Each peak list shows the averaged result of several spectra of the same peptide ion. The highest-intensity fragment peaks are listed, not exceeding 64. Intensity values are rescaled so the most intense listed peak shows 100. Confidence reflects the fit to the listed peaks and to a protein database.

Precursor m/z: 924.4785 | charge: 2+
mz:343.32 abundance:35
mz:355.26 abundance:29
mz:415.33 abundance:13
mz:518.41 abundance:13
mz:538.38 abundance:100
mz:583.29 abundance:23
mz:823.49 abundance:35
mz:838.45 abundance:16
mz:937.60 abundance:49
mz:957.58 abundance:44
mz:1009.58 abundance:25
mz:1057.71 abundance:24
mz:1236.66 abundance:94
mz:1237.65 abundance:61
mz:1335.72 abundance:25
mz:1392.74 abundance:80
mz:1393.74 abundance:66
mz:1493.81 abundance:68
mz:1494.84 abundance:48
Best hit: VAALTGVNNADNAVYDIK
Est. probability: 0.90
Molecular formula: C80H130N22O28
Calculated monoisotopic mass: 1846.9425 Da
Matched intensity: 80%
Order not shown by the fragments: V1-L4, N8-A10, D11-V14, Y15-K18
Peak identities:
m/z 355.26: b4
m/z 538.38: y4
m/z 823.49: b9-NH3
m/z 937.60: y8
m/z 1009.58: b11-NH3
m/z 1236.66: y11
m/z 1237.65: y11 M+1
m/z 1335.72: y12
m/z 1392.74: y13
m/z 1393.74: y13 M+1
m/z 1493.81: y14
m/z 1494.84: y14 M+1

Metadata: The sample material stems from Zea mays. Ions fragmented via HCD. Low-resolution MS/MS; allow 0.5 m/z on fragment masses.